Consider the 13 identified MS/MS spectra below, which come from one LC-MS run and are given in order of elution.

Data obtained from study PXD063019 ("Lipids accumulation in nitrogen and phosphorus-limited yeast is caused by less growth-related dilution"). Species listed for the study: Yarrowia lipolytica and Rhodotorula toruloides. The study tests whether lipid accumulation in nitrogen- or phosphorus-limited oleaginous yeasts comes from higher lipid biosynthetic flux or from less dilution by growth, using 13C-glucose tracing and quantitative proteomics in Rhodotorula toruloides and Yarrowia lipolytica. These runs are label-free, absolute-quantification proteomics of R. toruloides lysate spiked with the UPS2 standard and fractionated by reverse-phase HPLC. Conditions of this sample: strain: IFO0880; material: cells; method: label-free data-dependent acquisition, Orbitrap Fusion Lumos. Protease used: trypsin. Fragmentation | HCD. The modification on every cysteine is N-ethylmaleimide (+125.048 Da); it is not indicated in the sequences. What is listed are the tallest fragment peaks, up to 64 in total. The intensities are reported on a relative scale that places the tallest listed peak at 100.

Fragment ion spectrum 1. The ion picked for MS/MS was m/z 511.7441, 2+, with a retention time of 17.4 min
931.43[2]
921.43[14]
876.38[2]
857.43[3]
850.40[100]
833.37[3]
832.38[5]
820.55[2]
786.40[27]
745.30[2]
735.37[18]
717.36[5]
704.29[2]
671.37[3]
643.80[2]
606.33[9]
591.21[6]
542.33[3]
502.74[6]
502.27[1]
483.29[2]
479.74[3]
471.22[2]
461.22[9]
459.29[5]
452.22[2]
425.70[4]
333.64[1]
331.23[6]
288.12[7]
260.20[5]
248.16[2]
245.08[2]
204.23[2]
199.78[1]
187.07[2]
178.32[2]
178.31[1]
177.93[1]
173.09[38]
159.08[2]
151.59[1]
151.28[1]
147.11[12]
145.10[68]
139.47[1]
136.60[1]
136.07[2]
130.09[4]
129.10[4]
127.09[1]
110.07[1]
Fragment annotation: y1-H2O 129.10, y1-NH3 130.09, a2 145.10, y1 147.11, internal AD-CO 159.08, b2 173.09, internal AD 187.07, internal DE 245.08, y2 260.20, b3 288.12, y3 331.23, y7(2+) 425.70, y8-H2O(2+) 452.22, y4 459.29, y8(2+) 461.22, p-CH4SO(2+) 479.74, p-H2O(2+) 502.74, y5-CH4SO 542.33, y5 606.33, y6-CH4SO 671.37, y6-H2O 717.36, y6 735.37, y7-CH4SO 786.40, y7-H2O 832.38, y7-NH3 833.37, y7 850.40, y8-CH4SO 857.43, b8 876.38, y8 921.43
Candidate: TADEM(ox)QALK
Probability: 99%
Modifications: oxidation on M5
Precursor error: -1.3 ppm
Share of listed intensity explained: 90%
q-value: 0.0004
Measured neutral mass: 1021.474 Da

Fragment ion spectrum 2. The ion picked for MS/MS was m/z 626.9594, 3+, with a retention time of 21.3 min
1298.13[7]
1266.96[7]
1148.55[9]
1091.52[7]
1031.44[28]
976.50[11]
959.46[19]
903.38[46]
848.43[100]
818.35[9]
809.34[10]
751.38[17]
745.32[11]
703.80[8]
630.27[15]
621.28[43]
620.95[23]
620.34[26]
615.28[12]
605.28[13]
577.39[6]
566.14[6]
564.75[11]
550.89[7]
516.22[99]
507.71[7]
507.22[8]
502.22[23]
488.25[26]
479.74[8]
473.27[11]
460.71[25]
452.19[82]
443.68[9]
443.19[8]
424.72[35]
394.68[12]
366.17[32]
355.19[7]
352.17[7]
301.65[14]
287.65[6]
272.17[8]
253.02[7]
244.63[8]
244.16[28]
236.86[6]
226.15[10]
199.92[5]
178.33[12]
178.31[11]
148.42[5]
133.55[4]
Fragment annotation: y2-H2O 226.15, y2 244.16, b4(2+) 244.63, b5(2+) 301.65, y3-NH3 355.19, b6(2+) 366.17, b7(2+) 394.68, y7(2+) 424.72, b8-H2O(2+) 443.19, b8-NH3(2+) 443.68, b8(2+) 452.19, y4 473.27, y8-H2O(2+) 479.74, b4 488.25, b9-H2O(2+) 507.22, b9-NH3(2+) 507.71, b9(2+) 516.22, b10(2+) 564.75, internal PMFTQ 605.28, y5 620.34, p-H2O(3+) 620.95, p-NH3(3+) 621.28, b11(2+) 630.27, b12(2+) 703.80, b13-H2O(2+) 745.32, y6 751.38, b14-H2O(2+) 809.34, b14(2+) 818.35, y7 848.43, b8 903.38, y8-NH3 959.46, y8 976.50, b9 1031.44, y9 1091.52, y10 1148.55
Candidate: RHGHNEGDQPMFTQPK
Probability: 99%
Modifications: none
Precursor error: -1.5 ppm
Share of listed intensity explained: 83%
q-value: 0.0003
Measured neutral mass: 1877.856 Da

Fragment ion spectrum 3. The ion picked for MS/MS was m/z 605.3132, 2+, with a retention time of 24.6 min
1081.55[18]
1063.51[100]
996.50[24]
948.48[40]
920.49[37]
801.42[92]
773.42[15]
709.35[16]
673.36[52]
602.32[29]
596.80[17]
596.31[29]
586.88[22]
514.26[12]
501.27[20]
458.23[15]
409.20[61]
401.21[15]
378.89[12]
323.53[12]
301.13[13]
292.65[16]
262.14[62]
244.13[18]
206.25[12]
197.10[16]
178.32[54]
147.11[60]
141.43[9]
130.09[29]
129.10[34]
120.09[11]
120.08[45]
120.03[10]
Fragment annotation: Imm-F 120.08, y1-H2O 129.10, y1-NH3 130.09, y1 147.11, b2-NH3 197.10, y2-H2O 244.13, y2 262.14, b8(2+) 401.21, y3 409.20, b5 501.27, p-H2O(2+) 596.31, p-NH3(2+) 596.80, b6 602.32, b7 673.36, y6 709.35, a8 773.42, b8 801.42, a9 920.49, b9 948.48, y9 996.50, b10 1063.51
Candidate: GRTSVTAQFDK
Probability: 99%
Modifications: none
Precursor error: -2.6 ppm
Share of listed intensity explained: 79%
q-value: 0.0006
Measured neutral mass: 1208.612 Da

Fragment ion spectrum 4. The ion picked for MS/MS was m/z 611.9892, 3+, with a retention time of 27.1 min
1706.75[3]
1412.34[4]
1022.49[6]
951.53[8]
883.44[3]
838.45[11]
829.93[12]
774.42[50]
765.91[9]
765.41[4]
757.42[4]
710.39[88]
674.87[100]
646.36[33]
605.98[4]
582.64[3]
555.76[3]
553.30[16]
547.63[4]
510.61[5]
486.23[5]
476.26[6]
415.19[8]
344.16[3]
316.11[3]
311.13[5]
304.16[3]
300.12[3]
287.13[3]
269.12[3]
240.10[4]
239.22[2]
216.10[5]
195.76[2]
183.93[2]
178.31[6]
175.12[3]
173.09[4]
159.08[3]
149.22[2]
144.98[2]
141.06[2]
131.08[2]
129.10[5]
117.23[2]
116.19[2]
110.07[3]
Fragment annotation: a2 131.08, b2-H2O 141.06, b2 159.08, y1 175.12, internal SQ 216.10, b3-H2O 269.12, b3 287.13, internal SQQ 344.16, b4 415.19, y9(2+) 476.26, b5 486.23, p-H2O(3+) 605.98, y12(2+) 646.36, y13(2+) 674.87, y14(2+) 710.39, y7 757.42, y15-H2O(2+) 765.41, y15-NH3(2+) 765.91, y15(2+) 774.42, y16-NH3(2+) 829.93, y16(2+) 838.45, b9 883.44, y9 951.53
Candidate: ASQQAGPSRPPPSTSPLR
Probability: 90%
Modifications: none
Precursor error: -1.9 ppm
Share of listed intensity explained: 80%
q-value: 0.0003
Measured neutral mass: 1832.946 Da

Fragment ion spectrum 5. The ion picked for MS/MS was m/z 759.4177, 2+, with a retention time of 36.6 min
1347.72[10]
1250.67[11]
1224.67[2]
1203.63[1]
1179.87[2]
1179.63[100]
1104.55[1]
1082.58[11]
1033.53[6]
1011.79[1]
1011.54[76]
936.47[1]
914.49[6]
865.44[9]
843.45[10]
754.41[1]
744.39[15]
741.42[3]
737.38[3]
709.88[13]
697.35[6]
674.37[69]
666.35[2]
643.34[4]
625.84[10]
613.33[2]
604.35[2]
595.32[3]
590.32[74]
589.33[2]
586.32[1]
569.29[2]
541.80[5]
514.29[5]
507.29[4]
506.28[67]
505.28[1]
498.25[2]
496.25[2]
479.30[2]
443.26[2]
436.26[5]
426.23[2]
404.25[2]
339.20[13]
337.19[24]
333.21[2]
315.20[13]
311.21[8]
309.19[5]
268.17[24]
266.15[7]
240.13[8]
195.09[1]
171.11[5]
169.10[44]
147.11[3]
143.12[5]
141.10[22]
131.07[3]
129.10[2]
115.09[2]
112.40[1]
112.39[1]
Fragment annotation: y1-H2O 129.10, internal AP-CO 141.10, a2 143.12, y1 147.11, internal AP 169.10, b2 171.11, internal APA 240.13, internal PAP 266.15, b3 268.17, a4 311.21, y3 315.20, internal APAP 337.19, b4 339.20, y4-NH3 426.23, b5 436.26, y4 443.26, a6 479.30, internal PAVTE 498.25, internal PAPAPA 505.28, y10(2+) 506.28, b6 507.29, y5 514.29, y11(2+) 541.80, internal PAVTEA 569.29, y12(2+) 590.32, b7 604.35, y13(2+) 625.84, y6 643.34, y14(2+) 674.37, y15(2+) 709.88, y7 744.39, y8 843.45, y9 914.49, y10 1011.54, y11 1082.58, y12 1179.63, b13 1203.63, y13 1250.67, y14 1347.72
Candidate: VAPAPAPAVTEAQPAK
Probability: 99%
Modifications: none
Precursor error: -2.7 ppm
Share of listed intensity explained: 91%
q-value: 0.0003
Protein match: RED-like N-terminal domain-containing protein (FGENESH: predicted gene_1.322, A0A0K3CBE8)
Position in protein: 254-269
Measured neutral mass: 1516.821 Da

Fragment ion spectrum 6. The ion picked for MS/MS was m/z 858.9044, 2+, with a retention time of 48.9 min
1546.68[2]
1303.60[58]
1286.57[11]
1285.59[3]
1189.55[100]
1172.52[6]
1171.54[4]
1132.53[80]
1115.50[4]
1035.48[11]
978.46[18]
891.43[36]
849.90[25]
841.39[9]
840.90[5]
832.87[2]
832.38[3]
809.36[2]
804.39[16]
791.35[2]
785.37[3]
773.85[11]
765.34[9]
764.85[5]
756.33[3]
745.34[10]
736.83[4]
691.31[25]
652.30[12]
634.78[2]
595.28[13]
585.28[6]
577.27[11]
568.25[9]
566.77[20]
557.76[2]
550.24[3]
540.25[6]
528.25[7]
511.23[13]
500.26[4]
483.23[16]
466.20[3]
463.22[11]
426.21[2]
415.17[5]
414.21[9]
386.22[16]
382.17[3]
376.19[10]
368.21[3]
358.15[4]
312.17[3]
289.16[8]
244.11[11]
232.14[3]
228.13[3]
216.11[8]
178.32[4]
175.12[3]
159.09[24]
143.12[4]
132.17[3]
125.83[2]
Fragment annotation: a2 143.12, Imm-W 159.09, y1 175.12, internal GW-CO 216.11, b3 228.13, y2 232.14, internal GW 244.11, y3 289.16, internal GWN 358.15, y4 376.19, a4 386.22, b4 414.21, internal GWNG 415.17, y5 463.22, a5 500.26, b5-NH3 511.23, b5 528.25, y12-H2O(2+) 557.76, y12(2+) 566.77, b6-NH3 568.25, y6 577.27, b6 585.28, y13(2+) 595.28, y14(2+) 652.30, y7 691.31, y15-NH3(2+) 736.83, y15(2+) 745.34, y16-H2O(2+) 764.85, y16-NH3(2+) 765.34, y16(2+) 773.85, y8 804.39, b9-NH3 809.36, p-H2O(2+) 849.90, y9 891.43, y10 978.46, y11 1035.48, y12-NH3 1115.50, y12 1132.53, y13-H2O 1171.54, y13-NH3 1172.52, y13 1189.55, y14-H2O 1285.59, y14-NH3 1286.57, y14 1303.60, y16 1546.68
Candidate: GLGWNGPGSSLNNSSGGR
Probability: 99%
Modifications: none
Precursor error: -1.9 ppm
Share of listed intensity explained: 89%
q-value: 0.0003
Measured neutral mass: 1715.794 Da

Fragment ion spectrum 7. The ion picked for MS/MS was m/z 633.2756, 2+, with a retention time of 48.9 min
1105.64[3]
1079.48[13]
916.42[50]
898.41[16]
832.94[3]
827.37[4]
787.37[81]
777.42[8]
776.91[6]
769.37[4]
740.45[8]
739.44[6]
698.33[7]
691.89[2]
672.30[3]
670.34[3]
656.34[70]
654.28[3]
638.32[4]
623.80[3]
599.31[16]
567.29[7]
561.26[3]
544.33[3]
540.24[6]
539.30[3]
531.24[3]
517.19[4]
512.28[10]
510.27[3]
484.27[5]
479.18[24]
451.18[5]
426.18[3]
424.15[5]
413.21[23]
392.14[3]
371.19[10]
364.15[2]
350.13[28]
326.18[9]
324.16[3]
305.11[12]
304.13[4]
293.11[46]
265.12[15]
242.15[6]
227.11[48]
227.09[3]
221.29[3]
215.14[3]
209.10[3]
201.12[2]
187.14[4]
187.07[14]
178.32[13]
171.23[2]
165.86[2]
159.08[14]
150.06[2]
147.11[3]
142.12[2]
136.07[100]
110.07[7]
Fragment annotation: Imm-H 110.07, Imm-Y 136.07, a2 159.08, b2 187.07, y2-H2O 209.10, y2 227.11, internal YE-CO 265.12, internal YE 293.11, internal SVH 324.16, y3 326.18, b3 350.13, internal AYE 364.15, y4 413.21, internal YEM 424.15, a4 451.18, b4 479.18, y5 512.28, y10-H2O(2+) 531.24, y10(2+) 540.24, y6 599.31, y7-H2O 638.32, y7 656.34, y8-H2O 769.37, y8 787.37, y9-H2O 898.41, y9 916.42, y10 1079.48
Candidate: DAYEMGSVSVHA
Probability: 99%
Modifications: none
Precursor error: -2.2 ppm
Share of listed intensity explained: 79%
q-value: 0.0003
Measured neutral mass: 1264.537 Da

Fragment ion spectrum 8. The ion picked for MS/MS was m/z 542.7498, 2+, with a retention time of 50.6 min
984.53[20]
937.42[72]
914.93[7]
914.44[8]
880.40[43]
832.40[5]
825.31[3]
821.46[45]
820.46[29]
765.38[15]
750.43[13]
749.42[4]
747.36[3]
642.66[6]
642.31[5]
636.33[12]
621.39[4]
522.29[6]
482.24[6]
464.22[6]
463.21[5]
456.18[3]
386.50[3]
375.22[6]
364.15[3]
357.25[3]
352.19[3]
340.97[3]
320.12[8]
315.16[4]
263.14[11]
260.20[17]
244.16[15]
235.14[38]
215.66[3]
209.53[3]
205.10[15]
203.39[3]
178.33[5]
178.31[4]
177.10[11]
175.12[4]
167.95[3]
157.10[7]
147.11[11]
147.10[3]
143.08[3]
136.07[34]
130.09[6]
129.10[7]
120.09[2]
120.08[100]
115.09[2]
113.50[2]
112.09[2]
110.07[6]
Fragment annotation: Imm-F 120.08, y1-H2O 129.10, y1-NH3 130.09, y1 147.11, a2 177.10, b2 205.10, y2 260.20, b3 320.12, y3 375.22, y4 522.29, y5 636.33, y6-H2O 747.36, y6 765.38, b7 825.31, y7 880.40, y8 937.42
Candidate: FGDENFDLK
Probability: 99%
Modifications: none
Precursor error: -2.1 ppm
Share of listed intensity explained: 50%
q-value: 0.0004
Protein match: peptidylprolyl isomerase (FGENESH: predicted gene_1.61, A0A0K3C6W1)
Position in protein: 90-98
Measured neutral mass: 1083.485 Da

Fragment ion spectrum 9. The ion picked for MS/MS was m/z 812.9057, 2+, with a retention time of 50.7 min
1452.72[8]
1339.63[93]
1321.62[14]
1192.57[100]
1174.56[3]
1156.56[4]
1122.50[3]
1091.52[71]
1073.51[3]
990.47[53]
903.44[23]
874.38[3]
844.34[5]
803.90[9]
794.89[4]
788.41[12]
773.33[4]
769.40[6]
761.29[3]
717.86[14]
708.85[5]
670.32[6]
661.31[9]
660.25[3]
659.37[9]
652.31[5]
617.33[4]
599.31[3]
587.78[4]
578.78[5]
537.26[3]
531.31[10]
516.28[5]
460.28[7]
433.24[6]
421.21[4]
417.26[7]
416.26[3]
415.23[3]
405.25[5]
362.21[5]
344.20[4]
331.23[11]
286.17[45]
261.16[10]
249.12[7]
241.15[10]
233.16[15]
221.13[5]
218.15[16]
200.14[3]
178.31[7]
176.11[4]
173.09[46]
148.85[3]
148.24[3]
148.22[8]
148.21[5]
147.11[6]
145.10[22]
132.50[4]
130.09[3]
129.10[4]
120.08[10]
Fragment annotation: Imm-F 120.08, y1-H2O 129.10, y1-NH3 130.09, a2 145.10, y1 147.11, b2 173.09, y2-H2O 200.14, y2 218.15, internal FT-CO 221.13, internal IF-CO 233.16, internal FT 249.12, internal IF 261.16, b3 286.17, y3 331.23, internal IFT-H2O 344.20, internal IFT 362.21, a4 405.25, b4-H2O 415.23, b4 433.24, y4 460.28, b5-H2O 516.28, y5 531.31, y10-H2O(2+) 537.26, y11-H2O(2+) 587.78, b6-H2O 617.33, y6 659.37, y12-H2O(2+) 661.31, y12(2+) 670.32, y13-H2O(2+) 717.86, y7 788.41, p-H2O(2+) 803.90, y8 903.44, y9 990.47, y10-H2O 1073.51, y10 1091.52, y11-H2O 1174.56, y11 1192.57, y12-H2O 1321.62, y12 1339.63, y13 1452.72
Candidate: TAIFTTSDEQAEIAK
Probability: 99%
Modifications: none
Precursor error: -1.4 ppm
Share of listed intensity explained: 86%
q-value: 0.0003
Measured neutral mass: 1623.797 Da

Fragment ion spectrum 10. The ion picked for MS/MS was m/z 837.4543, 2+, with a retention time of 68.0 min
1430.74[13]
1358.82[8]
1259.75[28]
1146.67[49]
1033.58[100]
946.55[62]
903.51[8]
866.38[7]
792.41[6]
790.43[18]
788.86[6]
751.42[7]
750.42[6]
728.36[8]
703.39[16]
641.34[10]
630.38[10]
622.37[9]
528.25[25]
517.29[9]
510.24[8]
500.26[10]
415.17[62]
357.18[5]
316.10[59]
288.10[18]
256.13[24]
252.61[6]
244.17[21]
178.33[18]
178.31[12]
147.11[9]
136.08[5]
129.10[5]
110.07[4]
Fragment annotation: Imm-H 110.07, y1-H2O 129.10, y1 147.11, y2 244.17, a2 288.10, b2 316.10, b3 415.17, a4 500.26, b4-H2O 510.24, y9(2+) 517.29, b4 528.25, y5 622.37, y11(2+) 630.38, b5 641.34, internal PNLHQL 703.39, b6 728.36, y8 946.55, y9 1033.58, y10 1146.67, y11 1259.75, y12 1358.82, b12 1430.74
Candidate: SCVLLSPNLHQLPK
Probability: 99%
Modifications: only the fixed ones
Precursor error: -1.8 ppm
Share of listed intensity explained: 81%
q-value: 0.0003
Measured neutral mass: 1672.894 Da

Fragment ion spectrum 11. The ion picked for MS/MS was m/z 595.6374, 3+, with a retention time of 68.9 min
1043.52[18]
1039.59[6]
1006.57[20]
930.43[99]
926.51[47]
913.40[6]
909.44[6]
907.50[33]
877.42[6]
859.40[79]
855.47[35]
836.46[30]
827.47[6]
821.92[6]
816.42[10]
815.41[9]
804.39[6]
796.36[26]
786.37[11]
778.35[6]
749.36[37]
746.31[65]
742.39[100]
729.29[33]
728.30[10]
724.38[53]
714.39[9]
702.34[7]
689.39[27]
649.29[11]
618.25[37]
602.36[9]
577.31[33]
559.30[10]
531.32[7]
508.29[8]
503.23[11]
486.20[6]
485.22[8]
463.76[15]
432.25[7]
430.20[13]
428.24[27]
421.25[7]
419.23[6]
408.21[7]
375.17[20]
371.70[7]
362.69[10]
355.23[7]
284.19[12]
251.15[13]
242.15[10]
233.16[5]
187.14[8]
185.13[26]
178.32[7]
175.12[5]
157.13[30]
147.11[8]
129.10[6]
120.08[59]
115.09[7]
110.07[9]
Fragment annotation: Imm-H 110.07, Imm-F 120.08, y1-H2O 129.10, y1 147.11, internal LA-CO 157.13, internal LA 185.13, internal LQ 242.15, b2 251.15, internal LVA 284.19, b7-H2O(2+) 362.69, b7(2+) 371.70, y2 375.17, b8-H2O(2+) 419.23, b4 421.25, b8(2+) 428.24, y6(2+) 430.20, b9(2+) 463.76, y3-H2O 485.22, y3-NH3 486.20, y3 503.23, b5 508.29, b6-H2O 577.31, y4 618.25, a7 714.39, b7-H2O 724.38, y5-H2O 728.30, y5-NH3 729.29, b7 742.39, y5 746.31, y14-H2O(2+) 815.41, b8 855.47, y6 859.40, y7-NH3 913.40, b9 926.51, y7 930.43, b10 1039.59, y8 1043.52
Candidate: HLVASSFLALQDQCK
Probability: 99%
Modifications: only the fixed ones
Precursor error: -1.3 ppm
Share of listed intensity explained: 74%
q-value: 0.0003
Measured neutral mass: 1783.890 Da

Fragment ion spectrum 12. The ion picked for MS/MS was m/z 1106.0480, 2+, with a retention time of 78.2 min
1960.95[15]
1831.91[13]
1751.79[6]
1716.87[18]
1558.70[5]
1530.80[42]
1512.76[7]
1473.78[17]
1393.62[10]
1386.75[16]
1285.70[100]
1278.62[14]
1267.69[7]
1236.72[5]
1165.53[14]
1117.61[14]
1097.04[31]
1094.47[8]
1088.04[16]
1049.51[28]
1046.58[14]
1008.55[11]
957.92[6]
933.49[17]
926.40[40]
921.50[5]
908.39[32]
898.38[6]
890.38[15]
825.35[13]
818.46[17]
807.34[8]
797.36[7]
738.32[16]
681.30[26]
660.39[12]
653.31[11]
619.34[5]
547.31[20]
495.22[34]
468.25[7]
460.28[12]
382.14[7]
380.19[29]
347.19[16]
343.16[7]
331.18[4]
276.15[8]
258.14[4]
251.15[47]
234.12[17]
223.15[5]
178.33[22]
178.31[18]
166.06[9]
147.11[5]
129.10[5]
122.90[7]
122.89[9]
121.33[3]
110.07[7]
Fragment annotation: Imm-H 110.07, y1-H2O 129.10, y1 147.11, a2 223.15, b2 251.15, y2-H2O 258.14, y2 276.15, internal GSTP 343.16, y3 347.19, b3 380.19, internal HED 382.14, y4 460.28, internal PAAID 468.25, b4 495.22, y5 547.31, a5 653.31, y6 660.39, b5 681.30, b6 738.32, b7-H2O 807.34, y8 818.46, b7 825.35, b8-H2O 908.39, b8 926.40, y9 933.49, y10 1046.58, y20(2+) 1049.51, p-H2O(2+) 1097.04, y11 1117.61, b11 1165.53, y13-H2O 1267.69, b12 1278.62, y13 1285.70, y14 1386.75, y15 1473.78, y16 1530.80, y17 1716.87, y18 1831.91, y19 1960.95
Candidate: LHEDWGSTPAAIDSALSLAEK
Probability: 99%
Modifications: none
Precursor error: -1.8 ppm
Share of listed intensity explained: 79%
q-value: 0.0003
Measured neutral mass: 2210.081 Da

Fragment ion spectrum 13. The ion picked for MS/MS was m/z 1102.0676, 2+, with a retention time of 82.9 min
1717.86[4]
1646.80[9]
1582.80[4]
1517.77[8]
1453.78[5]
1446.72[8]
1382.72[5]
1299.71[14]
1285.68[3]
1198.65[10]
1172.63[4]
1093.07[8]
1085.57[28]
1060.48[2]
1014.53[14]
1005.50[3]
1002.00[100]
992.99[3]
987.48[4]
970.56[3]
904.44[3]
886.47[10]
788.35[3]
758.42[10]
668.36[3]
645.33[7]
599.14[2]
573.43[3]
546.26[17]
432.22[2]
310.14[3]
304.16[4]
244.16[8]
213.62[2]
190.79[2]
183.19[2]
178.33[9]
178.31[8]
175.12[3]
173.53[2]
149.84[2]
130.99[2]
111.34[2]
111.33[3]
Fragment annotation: y1 175.12, y2 304.16, y3 432.22, y4 546.26, y5 645.33, b7-H2O 668.36, y6 758.42, y7 886.47, b9 904.44, b10-H2O 987.48, b10 1005.50, y8 1014.53, y9 1085.57, p-H2O(2+) 1093.07, y10 1198.65, y11 1299.71, y12 1446.72, y13-CH4SO 1453.78, y13 1517.77, y14 1646.80, y15 1717.86
Candidate: LGLTTAEAM(ox)TLAQQLVNQER
Probability: 99%
Modifications: oxidation on M9
Precursor error: -4.9 ppm
Share of listed intensity explained: 49%
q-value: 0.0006
Measured neutral mass: 2202.121 Da